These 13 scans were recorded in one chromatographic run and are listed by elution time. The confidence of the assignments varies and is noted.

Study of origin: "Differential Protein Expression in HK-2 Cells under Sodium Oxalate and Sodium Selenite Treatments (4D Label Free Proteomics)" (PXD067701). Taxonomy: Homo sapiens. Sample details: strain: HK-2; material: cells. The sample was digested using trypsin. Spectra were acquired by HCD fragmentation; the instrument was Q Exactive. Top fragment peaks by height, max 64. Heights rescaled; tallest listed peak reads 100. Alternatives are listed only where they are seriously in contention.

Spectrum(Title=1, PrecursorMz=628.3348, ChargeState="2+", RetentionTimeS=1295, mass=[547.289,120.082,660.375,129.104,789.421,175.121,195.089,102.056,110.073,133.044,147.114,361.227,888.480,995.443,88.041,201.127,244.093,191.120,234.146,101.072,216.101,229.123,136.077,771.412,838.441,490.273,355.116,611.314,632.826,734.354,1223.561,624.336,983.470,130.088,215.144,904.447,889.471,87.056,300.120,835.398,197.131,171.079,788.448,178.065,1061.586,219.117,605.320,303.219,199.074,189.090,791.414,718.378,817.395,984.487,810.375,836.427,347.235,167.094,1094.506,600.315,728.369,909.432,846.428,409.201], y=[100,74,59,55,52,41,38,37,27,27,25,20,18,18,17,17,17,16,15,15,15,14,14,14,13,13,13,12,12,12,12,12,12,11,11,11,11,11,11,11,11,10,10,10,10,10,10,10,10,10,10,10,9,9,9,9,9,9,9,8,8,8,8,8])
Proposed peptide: GHC[Carbamidomethyl]LEAAAVLSK (0.99)
Monoisotopic mass: 1254.6391 Da | Backbone bonds with an ion: 7 of 11
Fragment assignments:
102.056  E immonium
110.073  H immonium
129.104  y1-H2O
130.088  y1-NH3
133.044  C(cam) immonium
147.114  y1
167.094  a2
195.089  b2
234.146  y2
347.235  y3
355.116  b3
771.412  y8-NH3
788.448  y8
810.375  b8
909.432  b9
1061.586  y10

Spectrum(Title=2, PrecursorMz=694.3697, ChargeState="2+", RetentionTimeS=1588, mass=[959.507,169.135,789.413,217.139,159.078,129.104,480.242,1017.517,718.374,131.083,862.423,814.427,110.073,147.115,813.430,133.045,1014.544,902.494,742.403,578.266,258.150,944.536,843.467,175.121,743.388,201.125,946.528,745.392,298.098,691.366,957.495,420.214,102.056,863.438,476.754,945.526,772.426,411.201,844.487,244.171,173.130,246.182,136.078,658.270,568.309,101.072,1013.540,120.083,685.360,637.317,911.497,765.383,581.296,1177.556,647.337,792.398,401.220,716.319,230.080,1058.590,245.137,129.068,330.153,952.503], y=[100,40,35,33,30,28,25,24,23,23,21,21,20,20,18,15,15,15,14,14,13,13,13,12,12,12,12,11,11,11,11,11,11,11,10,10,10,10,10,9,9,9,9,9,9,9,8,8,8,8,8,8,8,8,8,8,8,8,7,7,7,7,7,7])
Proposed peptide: GASGGVGLAAC[Carbamidomethyl]QIAR (0.99)
Monoisotopic mass: 1386.7038 Da | Backbone bonds with an ion: 7 of 14
Fragment assignments:
101.072  a2
129.068  b2
133.045  C(cam) immonium
175.121  y1
411.201  b6-H2O
647.337  y5
685.360  precursor-H2O²⁺
718.374  y6
789.413  y7
902.494  y8
1058.590  y10

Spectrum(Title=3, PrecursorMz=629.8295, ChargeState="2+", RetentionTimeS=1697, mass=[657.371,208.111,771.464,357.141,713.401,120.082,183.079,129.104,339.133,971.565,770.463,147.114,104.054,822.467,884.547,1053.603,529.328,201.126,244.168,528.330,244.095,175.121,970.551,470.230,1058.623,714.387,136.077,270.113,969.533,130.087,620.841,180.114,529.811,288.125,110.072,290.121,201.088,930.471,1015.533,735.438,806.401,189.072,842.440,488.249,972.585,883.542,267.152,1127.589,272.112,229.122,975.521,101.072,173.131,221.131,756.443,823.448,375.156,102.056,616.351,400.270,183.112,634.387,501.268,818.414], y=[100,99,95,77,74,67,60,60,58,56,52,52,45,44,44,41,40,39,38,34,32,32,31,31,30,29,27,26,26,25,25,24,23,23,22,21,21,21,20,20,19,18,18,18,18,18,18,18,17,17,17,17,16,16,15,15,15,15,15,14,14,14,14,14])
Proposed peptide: MGTFSTVTSTVK (0.95)
Monoisotopic mass: 1257.6275 Da | Backbone bonds with an ion: 7 of 11
Fragment assignments:
104.054  M immonium
120.082  F immonium
129.104  y1-H2O
130.087  y1-NH3
147.114  y1
189.072  b2
272.112  b3-H2O
290.121  b3
634.387  y6
735.438  y7
822.467  y8
969.533  y9
1127.589  y11

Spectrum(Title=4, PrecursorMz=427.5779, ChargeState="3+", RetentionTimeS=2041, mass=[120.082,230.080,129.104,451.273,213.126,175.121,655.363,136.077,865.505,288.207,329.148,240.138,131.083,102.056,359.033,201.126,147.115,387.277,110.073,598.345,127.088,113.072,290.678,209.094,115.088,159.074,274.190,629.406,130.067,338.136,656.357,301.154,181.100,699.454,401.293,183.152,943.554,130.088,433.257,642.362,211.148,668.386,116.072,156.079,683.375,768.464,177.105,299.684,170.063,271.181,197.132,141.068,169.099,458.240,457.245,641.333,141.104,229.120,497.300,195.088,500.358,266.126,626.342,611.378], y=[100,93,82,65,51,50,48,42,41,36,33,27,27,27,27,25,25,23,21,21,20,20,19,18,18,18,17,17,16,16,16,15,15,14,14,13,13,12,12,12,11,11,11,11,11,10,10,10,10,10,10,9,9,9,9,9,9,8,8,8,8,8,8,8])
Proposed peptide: GTEKPLGFYIR (0.99)
Monoisotopic mass: 1279.6925 Da | Backbone bonds with an ion: 9 of 10
Fragment assignments:
102.056  E immonium
120.082  F immonium
131.083  a2
136.077  Y immonium
141.068  b2-H2O
159.074  b2
175.121  y1
271.181  y2-NH3
288.207  y2
433.257  y7²⁺
451.273  y3
497.300  y8²⁺
598.345  y4
626.342  b6
655.363  y5
683.375  b7
768.464  y6
865.505  y7

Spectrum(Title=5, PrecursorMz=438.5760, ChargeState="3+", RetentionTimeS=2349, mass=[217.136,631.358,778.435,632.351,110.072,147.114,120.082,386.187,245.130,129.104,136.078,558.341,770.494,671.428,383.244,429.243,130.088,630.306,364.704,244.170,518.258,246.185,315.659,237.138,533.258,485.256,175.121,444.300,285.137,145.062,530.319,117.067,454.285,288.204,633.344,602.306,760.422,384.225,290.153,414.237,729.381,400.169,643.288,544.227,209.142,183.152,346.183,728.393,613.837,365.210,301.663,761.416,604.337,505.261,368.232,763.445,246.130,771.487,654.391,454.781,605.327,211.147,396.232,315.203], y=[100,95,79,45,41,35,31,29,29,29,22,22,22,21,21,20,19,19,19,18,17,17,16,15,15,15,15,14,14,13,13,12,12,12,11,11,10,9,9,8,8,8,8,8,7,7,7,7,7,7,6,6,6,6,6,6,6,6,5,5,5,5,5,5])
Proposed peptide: SGDFHVINGVLR (0.99)
Monoisotopic mass: 1312.6888 Da | Backbone bonds with an ion: 9 of 11
Fragment assignments:
110.072  H immonium
117.067  a2
120.082  F immonium
145.062  b2
175.121  y1
288.204  y2
384.225  int(VING)
444.300  y4
454.285  y8²⁺
544.227  b5
558.341  y5
605.327  y11-NH3²⁺
613.837  y11²⁺
643.288  b6
654.391  y6-NH3
671.428  y6
770.494  y7

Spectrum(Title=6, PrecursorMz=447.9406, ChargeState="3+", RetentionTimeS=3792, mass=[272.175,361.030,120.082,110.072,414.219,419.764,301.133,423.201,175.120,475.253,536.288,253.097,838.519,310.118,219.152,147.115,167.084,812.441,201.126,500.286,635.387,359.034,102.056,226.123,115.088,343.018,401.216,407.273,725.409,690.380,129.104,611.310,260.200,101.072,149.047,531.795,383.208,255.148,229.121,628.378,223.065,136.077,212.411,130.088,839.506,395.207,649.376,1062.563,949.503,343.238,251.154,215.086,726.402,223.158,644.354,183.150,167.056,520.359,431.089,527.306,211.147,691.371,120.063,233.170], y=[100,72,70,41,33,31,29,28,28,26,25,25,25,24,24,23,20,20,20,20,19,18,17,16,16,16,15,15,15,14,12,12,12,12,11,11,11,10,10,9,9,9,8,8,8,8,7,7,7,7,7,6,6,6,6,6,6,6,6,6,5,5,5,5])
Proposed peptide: FVSGLPLDIKPR (0.65)
Fragment assignments:
120.082  F immonium
175.120  y1
219.152  a2
255.148  y2-NH3
272.175  y2
419.764  y7²⁺
527.306  b10-NH3²⁺
628.378  y5
838.519  y7

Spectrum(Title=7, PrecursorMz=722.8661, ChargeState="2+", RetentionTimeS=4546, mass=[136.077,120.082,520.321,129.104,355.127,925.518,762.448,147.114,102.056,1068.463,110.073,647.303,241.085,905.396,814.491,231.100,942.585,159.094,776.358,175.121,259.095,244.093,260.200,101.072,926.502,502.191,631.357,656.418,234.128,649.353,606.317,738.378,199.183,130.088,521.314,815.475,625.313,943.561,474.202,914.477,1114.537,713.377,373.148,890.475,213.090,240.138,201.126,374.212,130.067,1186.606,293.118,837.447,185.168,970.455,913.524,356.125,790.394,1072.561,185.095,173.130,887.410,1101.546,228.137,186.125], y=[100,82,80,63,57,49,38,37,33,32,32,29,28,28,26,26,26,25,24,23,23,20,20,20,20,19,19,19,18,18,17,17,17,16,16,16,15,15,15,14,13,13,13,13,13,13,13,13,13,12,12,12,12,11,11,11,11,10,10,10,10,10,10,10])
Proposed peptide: EENFYLEPYLK (0.99)
Monoisotopic mass: 1443.6922 Da | Backbone bonds with an ion: 8 of 10
Fragment assignments:
102.056  a1
120.082  F immonium
129.104  y1-H2O
130.088  y1-NH3
136.077  Y immonium
147.114  y1
231.100  a2
241.085  b2-H2O
259.095  b2
260.200  y2
355.127  b3-H2O
374.212  int(PYL)
502.191  b4-H2O
520.321  y4
631.357  y5-H2O
649.353  y5
762.448  y6
925.518  y7
1072.561  y8
1186.606  y9

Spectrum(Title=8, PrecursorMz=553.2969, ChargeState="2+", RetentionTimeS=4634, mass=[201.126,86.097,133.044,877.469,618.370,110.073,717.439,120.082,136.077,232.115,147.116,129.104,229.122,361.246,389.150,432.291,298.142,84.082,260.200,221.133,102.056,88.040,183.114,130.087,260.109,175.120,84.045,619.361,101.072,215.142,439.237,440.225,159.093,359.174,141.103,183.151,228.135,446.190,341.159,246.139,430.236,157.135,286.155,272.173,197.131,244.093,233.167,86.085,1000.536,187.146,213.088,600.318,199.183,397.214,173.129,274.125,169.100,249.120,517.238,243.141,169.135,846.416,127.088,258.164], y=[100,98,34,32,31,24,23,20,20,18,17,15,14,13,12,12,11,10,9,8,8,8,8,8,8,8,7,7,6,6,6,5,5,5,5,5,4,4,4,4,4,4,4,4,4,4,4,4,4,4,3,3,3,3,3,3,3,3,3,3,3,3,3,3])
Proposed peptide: DLC[Carbamidomethyl]VWATLK (0.99)
Monoisotopic mass: 1104.5638 Da | Backbone bonds with an ion: 7 of 8
Fragment assignments:
84.082  K-NH3 immonium
86.097  L/I immonium
88.040  a1
129.104  y1-H2O
130.087  y1-NH3
133.044  C(cam) immonium
147.116  y1
159.093  W immonium
187.146  int(TL-CO)
197.131  int(TL-H2O)
201.126  a2
215.142  int(TL)
229.122  b2
232.115  int(C[Carbamidomethyl]V-CO)
260.109  int(C[Carbamidomethyl]V)
260.200  y2
274.125  int(LC[Carbamidomethyl])
359.174  int(WAT)
361.246  y3
389.150  b3
430.236  y7-H2O²⁺
432.291  y4
439.237  y7²⁺
446.190  int(C[Carbamidomethyl]VW)
618.370  y5
717.439  y6
877.469  y7

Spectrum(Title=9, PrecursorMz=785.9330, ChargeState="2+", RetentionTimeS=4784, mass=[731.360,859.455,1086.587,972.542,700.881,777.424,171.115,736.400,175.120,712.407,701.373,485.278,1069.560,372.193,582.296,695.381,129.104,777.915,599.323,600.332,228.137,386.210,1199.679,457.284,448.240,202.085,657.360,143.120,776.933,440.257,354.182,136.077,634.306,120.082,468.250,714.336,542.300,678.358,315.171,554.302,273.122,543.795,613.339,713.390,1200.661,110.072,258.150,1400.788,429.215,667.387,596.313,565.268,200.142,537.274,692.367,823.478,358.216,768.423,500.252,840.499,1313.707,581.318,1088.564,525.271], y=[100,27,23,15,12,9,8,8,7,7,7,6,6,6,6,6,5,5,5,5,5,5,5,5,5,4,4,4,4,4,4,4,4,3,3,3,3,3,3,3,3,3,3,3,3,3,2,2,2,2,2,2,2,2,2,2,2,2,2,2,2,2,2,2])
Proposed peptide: VASNLNLKPGEC[Carbamidomethyl]LR (0.99)
Monoisotopic mass: 1569.8297 Da | Backbone bonds with an ion: 11 of 13
Fragment assignments:
143.120  a2
171.115  b2
175.120  y1
200.142  int(NL-CO)
202.085  int(SN)
228.137  int(NL)
258.150  b3
273.122  int(ASN)
315.171  int(SNL)
354.182  b4-H2O
372.193  b4
386.210  int(ASNL)
429.215  int(SNLN)
448.240  y3
457.284  a5
468.250  b5-NH3
485.278  b5
543.795  y9²⁺
581.318  b6-H2O
582.296  b6-NH3
599.323  b6
634.306  y5
657.360  y11²⁺
692.367  y12-NH3²⁺
695.381  b7-NH3
700.881  y12²⁺
712.407  b7
714.336  y6-NH3
731.360  y6
736.400  y13²⁺
776.933  precursor-H2O²⁺
777.424  precursor-NH3²⁺
823.478  b8-NH3
840.499  b8
859.455  y7
972.542  y8
1069.560  y9-NH3
1086.587  y9
1199.679  y10
1313.707  y11

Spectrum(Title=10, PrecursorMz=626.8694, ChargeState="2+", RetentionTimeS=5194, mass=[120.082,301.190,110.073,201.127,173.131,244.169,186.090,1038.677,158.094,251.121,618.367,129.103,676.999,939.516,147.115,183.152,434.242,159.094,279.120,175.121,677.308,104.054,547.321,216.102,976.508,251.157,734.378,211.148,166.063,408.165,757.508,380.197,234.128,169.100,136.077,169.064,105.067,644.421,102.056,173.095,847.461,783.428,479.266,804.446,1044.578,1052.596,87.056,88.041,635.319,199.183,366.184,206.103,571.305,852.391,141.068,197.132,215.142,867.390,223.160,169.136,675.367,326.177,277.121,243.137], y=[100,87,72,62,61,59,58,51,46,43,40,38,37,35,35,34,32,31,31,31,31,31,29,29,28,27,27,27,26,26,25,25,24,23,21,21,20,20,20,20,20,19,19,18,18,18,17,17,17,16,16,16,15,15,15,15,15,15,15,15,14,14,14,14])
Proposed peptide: SIIGVTLFSSTK (0.65)
Fragment assignments:
120.082  F immonium
129.103  y1-H2O
147.115  y1
173.131  a2
201.127  b2
783.428  y7
939.516  y9
1052.596  y10

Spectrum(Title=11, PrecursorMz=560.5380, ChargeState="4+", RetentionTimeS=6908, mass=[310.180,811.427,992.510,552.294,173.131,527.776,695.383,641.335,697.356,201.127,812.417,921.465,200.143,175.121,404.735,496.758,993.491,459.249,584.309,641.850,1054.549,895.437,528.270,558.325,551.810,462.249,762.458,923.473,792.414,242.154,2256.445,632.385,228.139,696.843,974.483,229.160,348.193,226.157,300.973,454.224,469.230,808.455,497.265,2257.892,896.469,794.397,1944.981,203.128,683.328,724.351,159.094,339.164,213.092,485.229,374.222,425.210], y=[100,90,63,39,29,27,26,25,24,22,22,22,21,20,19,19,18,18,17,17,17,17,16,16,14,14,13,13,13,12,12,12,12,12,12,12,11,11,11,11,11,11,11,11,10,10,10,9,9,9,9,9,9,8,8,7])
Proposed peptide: ETLQENLENLMDIHVFHR isolated at M+1 (0.98)
Monoisotopic mass: 2237.0899 Da | Backbone bonds with an ion: 9 of 17
Fragment assignments:
175.121  y1
213.092  b2-H2O
348.193  y5²⁺
404.735  y6²⁺
454.224  b4-H2O
459.249  y3
462.249  y7²⁺
527.776  y8²⁺
558.325  y4
584.309  y9²⁺
641.335  y10²⁺
695.383  y5
696.843  y11-H2O²⁺
697.356  y11-NH3²⁺
808.455  y6
923.473  y7
1054.549  y8

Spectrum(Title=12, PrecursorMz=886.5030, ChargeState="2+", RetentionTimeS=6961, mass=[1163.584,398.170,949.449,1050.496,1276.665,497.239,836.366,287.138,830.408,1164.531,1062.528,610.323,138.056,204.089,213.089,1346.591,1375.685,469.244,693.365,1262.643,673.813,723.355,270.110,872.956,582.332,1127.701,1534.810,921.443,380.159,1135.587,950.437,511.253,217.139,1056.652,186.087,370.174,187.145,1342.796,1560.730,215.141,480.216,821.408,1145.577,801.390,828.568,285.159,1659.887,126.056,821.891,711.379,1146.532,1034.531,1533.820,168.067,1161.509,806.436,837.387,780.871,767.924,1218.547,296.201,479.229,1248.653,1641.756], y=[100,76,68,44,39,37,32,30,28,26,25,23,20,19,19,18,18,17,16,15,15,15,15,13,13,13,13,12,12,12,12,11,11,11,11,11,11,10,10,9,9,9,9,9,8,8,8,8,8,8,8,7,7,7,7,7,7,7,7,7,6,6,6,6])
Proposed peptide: MIGGASQADLAVLVISAR (0.60)
Fragment assignments:
217.139  a2
1056.652  y10

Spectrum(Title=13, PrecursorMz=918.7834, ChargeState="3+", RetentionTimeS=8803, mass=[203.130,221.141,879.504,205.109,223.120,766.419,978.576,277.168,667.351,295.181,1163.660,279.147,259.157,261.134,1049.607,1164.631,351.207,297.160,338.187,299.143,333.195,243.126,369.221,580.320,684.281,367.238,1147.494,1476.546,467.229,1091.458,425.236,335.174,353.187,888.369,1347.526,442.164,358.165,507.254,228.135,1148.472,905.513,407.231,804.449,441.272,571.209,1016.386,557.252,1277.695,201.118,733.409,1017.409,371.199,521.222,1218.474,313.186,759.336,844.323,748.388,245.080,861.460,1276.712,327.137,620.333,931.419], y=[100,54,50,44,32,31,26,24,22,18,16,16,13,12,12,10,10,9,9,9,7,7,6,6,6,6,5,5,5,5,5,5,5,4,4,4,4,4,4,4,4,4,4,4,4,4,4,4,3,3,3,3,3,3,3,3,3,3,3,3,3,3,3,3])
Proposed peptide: YYDELC[Carbamidomethyl]TAMAEELNAVIVSIEYR isolated at M+2 (0.98)
Monoisotopic mass: 2751.2772 Da | Backbone bonds with an ion: 18 of 22
Fragment assignments:
299.143  a2
327.137  b2
338.187  y2
358.165  int(DEL)
442.164  b3
467.229  y3
571.209  b4
580.320  y4
667.351  y5
684.281  b5
748.388  y6-H2O
766.419  y6
844.323  b6
879.504  y7
978.576  y8
1016.386  b8
1049.607  y9
1163.660  y10
1218.474  b10
1276.712  y11
1347.526  b11
1476.546  b12